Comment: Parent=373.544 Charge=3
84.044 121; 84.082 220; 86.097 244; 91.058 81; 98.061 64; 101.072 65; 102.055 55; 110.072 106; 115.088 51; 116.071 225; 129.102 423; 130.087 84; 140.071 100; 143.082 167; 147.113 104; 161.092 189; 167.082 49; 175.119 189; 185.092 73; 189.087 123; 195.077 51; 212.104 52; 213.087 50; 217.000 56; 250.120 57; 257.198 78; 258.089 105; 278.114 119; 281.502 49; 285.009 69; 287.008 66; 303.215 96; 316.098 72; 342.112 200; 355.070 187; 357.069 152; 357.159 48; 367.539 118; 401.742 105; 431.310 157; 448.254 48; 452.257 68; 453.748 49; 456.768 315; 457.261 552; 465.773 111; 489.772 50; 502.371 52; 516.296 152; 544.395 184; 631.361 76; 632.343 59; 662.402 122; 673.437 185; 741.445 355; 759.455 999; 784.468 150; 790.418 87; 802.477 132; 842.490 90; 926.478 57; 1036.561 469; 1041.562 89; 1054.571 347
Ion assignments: 84.044 [immonium E-H2O], 84.082 [immonium K-NH3], 86.097 [immonium L/I], 101.072 [immonium Q], 102.055 [immonium E], 161.092 [a2], 175.119 [y1], 189.087 [b2], 303.215 [y2], 367.539 [p-H2O^3], 401.742 [y6^2], 431.310 [y3], 456.768 [y7-H2O^2], 457.261 [y7-NH3^2], 465.773 [y7^2], 516.296 [y8^2], 544.395 [y4], 673.437 [y5], 784.468 [y6-H2O], 802.477 [y6]
Call: STQEEIKKR, probability 99%
Molecular formula: C46H83N15O17
Explained intensity: 37%
Cleavages seen: 8 of 8
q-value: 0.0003
From protein: Cofilin-2 (CFL2, Q9Y281)
Protein positions: 24-32
Measured neutral mass: 1117.610 Da
Order taken from the database: none

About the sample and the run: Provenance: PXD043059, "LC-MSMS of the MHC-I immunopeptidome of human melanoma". Sample species: Homo sapiens. Conditions of this sample: extract: MHC class I immunoprecipitated peptides. Prep note: protease digestion skipped. Data were collected on orbitrap.